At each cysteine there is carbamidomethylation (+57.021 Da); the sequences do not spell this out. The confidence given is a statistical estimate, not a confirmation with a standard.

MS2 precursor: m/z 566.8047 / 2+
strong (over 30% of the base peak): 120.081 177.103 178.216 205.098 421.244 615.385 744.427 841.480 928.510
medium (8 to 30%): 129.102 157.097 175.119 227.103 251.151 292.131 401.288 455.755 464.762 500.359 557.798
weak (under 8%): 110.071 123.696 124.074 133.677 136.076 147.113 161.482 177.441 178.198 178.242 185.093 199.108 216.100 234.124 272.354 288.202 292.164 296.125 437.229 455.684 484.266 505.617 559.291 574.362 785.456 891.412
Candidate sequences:
#1 GFSPEDVLIR (almost certain, 99%)
Formula: C51H81N13O16
Mass error: +2.1 ppm
Backbone bonds with an ion: 8 of 9
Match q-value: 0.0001
Observed mass: 1131.595 Da
Order not shown by the fragments: G1-F2
Fragment annotation:
841.480: y7
421.244: y7++
177.103: a2
928.510: y8
615.385: y5
205.098: b2
744.427: y6
120.081: immonium F
455.755: y8-H2O++
464.762: y8++
500.359: y4
292.131: b3
175.119: y1
401.288: y3
157.097: SP-CO internal
557.798: prec-H2O++
227.103: PE internal
288.202: y2
185.093: SP internal
199.108: PE-CO internal

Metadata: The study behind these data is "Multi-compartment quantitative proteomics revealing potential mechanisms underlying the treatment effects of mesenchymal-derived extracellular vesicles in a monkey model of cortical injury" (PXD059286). The origin of the sample is Macaca mulatta. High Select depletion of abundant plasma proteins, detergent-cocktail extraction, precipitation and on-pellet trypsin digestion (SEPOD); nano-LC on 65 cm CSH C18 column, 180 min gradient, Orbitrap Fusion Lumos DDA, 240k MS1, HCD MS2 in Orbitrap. Digested with trypsin. Mass spectrometer: Orbitrap Fusion Lumos. Fragmentation method: HCD.